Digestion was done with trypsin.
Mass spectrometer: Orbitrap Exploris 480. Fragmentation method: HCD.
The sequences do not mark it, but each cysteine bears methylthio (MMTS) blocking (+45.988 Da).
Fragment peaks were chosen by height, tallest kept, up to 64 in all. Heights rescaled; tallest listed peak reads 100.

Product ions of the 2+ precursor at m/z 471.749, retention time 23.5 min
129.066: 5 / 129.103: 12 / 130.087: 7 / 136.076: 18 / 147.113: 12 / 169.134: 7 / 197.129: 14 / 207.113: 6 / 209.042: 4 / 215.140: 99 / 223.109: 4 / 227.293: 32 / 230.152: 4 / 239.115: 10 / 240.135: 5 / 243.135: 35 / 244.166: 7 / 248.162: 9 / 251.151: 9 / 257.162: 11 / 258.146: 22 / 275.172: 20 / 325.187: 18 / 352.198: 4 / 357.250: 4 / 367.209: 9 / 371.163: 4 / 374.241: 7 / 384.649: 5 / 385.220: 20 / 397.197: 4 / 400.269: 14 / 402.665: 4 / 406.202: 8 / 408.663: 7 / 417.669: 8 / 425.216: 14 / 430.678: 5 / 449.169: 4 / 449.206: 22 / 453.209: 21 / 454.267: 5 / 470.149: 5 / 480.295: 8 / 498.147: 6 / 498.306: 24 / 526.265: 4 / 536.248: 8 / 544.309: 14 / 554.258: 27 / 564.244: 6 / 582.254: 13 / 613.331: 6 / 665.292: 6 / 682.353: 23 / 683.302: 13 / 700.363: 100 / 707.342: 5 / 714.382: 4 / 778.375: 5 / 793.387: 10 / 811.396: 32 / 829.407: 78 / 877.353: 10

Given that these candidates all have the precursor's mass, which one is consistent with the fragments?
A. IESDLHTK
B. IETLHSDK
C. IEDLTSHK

Select A (IESDLHTK). b and y ions matched to peaks: 8 for A, 4 for B and 4 for C.

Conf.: confident
Fragment matches:
- y6, 700.363
- a2, 215.140
- y7, 829.407
- b2, 243.135
- y7-H2O, 811.396
- y4, 498.306
- y6-H2O, 682.353
- internal-SDLH, 453.209
- y3, 385.220
- y1, 147.113
- y1-H2O, 129.103
- internal-HT, 239.115
- internal-LH, 251.151
- y2, 248.162
- y3-H2O, 367.209
- y4-H2O, 480.295
- y7-H2O^2, 406.202
- y1-NH3, 130.087
- y5, 613.331
- b7-H2O, 778.375
- internal-LHT, 352.198
- y2-H2O, 230.152